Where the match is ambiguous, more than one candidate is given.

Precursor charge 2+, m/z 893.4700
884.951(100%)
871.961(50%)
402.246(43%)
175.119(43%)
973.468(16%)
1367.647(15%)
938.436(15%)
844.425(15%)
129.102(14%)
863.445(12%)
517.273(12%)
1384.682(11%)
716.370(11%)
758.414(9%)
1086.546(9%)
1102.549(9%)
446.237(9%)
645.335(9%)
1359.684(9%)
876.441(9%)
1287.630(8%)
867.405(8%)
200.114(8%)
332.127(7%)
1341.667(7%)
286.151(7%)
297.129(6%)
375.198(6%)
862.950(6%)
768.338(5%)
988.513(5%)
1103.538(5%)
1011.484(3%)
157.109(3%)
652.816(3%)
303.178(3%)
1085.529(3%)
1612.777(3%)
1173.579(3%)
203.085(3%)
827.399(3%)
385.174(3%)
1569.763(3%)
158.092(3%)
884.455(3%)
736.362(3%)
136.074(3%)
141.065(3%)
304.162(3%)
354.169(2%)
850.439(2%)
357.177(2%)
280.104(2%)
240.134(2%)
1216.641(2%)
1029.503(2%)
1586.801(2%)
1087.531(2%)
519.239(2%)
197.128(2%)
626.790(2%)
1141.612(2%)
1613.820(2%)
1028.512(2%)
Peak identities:
175.119,y1
303.178,y2
402.246,y3
517.273,y4
645.335,y5
758.414,y6
988.513,y8
1102.549,y9
1359.684,y12
1586.801,y14
200.114,b1
1028.512,b9
1384.682,b12
157.109,y1-H2O
158.092,y1-NH3
286.151,y2-NH3
1085.529,y9-NH3
1341.667,y12-H2O
297.129,b2-NH3
1011.484,b9-NH3
1367.647,b12-NH3
884.455,precursor-H2O^2
884.951,precursor-NH3^2
357.177,internal LQD
Best hit: (carb)-RNLGSINTELQDVQR
Conf.: probable
Competing matches: nothing close
Mods: carbamylation on the N-terminus | Calculated monoisotopic mass: 1784.9129 Da | Backbone bonds with an ion: 10 of 14 | Source protein: Vesicle-trafficking protein SEC22b (SEC22B, O75396) | Organism: Homo sapiens | Measured neutral mass: 1784.925 Da | Order not shown by the fragments: N2-L3, G4-I6, T8-E9

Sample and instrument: Organism: Homo sapiens. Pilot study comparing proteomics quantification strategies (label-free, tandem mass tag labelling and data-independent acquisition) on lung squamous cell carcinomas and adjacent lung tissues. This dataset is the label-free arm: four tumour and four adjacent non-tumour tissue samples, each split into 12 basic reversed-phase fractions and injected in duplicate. Recorded for this sample: material: lung tissue; clinical group: lung squamous cell carcinoma tumor; method: label-free LC-MS/MS, Q Exactive, basic reversed-phase fractionation; fraction: bRPLC fraction 10. Digestion enzyme: trypsin. Dissociation method: HCD.